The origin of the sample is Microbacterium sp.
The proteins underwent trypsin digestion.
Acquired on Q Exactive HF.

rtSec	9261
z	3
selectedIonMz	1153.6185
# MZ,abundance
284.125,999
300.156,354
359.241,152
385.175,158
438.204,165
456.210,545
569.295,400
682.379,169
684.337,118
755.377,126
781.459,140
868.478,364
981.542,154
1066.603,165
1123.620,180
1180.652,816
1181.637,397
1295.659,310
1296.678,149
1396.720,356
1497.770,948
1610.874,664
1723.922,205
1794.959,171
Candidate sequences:
1. DLAPADTALLDLDQVLALITTDGGPTSHTAILAR | good
Elemental formula: C151H252N40O52; Monoisotopic mass: 3457.8304 Da; Precursor mass error: +0.9 ppm; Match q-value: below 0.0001; Order taken from the database: D1-A3, P4-L10, D11-L16, P25-S27, H28-I31, L32-R34
Labelled peaks: int(PAD) at 284.125, b3+ at 300.156, y3+ at 359.241, int(PADT) at 385.175, int(PADTA) at 456.210, int(PADTAL) at 569.295, y7+ at 781.459, b10+ at 981.542, y10+ at 1066.603, y11+ at 1123.620, y12+ at 1180.652, y13+ at 1295.659, y14+ at 1396.720, y15+ at 1497.770, y16+ at 1610.874, y17+ at 1723.922, y18+ at 1794.959